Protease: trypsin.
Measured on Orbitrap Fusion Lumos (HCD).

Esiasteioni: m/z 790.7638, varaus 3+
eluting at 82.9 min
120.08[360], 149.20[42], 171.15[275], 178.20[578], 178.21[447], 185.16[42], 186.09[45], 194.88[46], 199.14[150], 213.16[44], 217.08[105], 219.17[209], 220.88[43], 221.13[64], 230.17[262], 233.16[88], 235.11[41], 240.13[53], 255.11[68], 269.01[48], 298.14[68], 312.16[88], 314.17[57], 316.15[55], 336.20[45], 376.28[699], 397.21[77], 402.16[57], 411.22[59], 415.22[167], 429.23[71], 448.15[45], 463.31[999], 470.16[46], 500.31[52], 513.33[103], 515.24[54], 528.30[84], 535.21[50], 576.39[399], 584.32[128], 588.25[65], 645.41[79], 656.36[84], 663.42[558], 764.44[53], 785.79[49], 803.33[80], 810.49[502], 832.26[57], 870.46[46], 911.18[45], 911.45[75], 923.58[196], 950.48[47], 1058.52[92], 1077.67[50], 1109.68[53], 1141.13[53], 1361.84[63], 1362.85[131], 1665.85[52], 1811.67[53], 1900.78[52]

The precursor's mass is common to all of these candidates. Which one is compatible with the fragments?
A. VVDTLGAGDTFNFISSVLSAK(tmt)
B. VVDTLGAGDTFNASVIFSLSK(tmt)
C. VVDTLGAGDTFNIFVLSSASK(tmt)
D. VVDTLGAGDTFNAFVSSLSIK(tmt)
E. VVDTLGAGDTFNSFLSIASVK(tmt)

Option B. Series b and y, matched ions: 6 for A, 12 for B, 7 for C, 8 for D and 6 for E.

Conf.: firm
Peak labels:
y2: 463.31
y1: 376.28
y4: 663.42
y5: 810.49
y3: 576.39
imm. F: 120.08
a2: 171.15
tag ion: 230.17
y6: 923.58
b4: 415.22
b2: 199.14
int(DT): 217.08
b11-H2O: 1058.52
b5: 528.30
b7: 656.36
y4-H2O: 645.41
b4-H2O: 397.21
b10-H2O: 911.45
int(VDTL): 429.23
int(VDT-H2O): 298.14
b3: 314.17
int(VDT): 316.15
y8: 1109.68
a5: 500.31
int(NA): 186.09
int(VI): 213.16
int(VI-CO): 185.16
int(FS): 235.11